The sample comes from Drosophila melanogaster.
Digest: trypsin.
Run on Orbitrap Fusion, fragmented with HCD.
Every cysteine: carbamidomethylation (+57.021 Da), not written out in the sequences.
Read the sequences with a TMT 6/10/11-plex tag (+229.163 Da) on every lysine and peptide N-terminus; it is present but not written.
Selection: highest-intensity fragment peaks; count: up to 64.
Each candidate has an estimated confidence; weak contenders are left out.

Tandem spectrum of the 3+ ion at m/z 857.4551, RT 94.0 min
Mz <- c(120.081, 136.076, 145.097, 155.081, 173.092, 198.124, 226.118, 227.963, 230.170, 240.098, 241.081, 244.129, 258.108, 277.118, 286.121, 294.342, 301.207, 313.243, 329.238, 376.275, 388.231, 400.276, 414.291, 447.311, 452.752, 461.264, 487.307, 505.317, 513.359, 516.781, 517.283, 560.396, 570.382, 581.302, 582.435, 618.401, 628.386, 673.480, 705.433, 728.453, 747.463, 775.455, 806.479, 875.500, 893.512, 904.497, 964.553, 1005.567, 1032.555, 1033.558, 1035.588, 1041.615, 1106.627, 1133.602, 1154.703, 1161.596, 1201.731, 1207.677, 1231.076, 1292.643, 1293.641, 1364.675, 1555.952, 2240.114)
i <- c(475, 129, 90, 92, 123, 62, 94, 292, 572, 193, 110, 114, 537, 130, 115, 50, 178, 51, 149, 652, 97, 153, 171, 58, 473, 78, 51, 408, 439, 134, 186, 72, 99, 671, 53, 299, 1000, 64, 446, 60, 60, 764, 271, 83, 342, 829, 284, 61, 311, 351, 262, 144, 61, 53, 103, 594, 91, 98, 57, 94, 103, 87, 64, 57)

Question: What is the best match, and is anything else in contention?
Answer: VALDFEQEMATAAASTSLEK
Certainty: confident, 99%

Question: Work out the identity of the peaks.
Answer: {"F immonium": 120.081, "internal-AT-28": 145.097, "internal-AT-18": 155.081, "internal-AT": 173.092, "internal-ATA-18": 226.118, "whole tag": 230.170, "internal-EQ-18": 240.098, "internal-ATA": 244.129, "internal-EQ": 258.108, "internal-FE": 277.118, "b1": 329.238, "y1": 376.275, "b2": 400.276, "y2-18": 487.307, "y2": 505.317, "b3": 513.359, "y3": 618.401, "b4": 628.386, "y4": 705.433, "a5": 747.463, "b5": 775.455, "y5": 806.479, "y6-18": 875.500, "y6": 893.512, "b6": 904.497, "y7": 964.553, "b7": 1032.555, "b7 13C": 1033.558, "y8": 1035.588, "y9": 1106.627, "a8": 1133.602, "b8": 1161.596, "y10": 1207.677, "b9": 1292.643, "b9 13C": 1293.641}